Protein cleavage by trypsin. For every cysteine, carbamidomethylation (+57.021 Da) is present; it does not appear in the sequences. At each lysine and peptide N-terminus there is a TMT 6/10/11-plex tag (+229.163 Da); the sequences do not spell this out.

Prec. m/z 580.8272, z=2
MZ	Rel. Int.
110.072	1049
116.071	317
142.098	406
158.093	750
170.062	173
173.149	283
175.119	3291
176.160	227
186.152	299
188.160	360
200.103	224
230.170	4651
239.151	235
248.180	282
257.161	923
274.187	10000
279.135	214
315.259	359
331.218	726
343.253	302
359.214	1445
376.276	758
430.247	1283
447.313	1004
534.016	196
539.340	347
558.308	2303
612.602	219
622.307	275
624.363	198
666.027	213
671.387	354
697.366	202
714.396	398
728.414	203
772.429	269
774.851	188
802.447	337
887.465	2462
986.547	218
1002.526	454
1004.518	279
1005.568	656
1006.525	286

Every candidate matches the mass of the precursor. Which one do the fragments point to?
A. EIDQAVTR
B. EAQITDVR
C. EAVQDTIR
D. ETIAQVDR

Best fit: B

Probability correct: 99%
What each peak is:
* 175.119 = y1
* 274.187 = y2
* 802.447 = y7
* 359.214 = b1
* 430.247 = b2
* 558.308 = b3
* 671.387 = b4
* 772.429 = b5
* 887.465 = b6
* 986.547 = b7
* 158.093 = y1-NH3
* 257.161 = y2-NH3
* 331.218 = a1
* 200.103 = internal AQ
* 230.170 = intact tag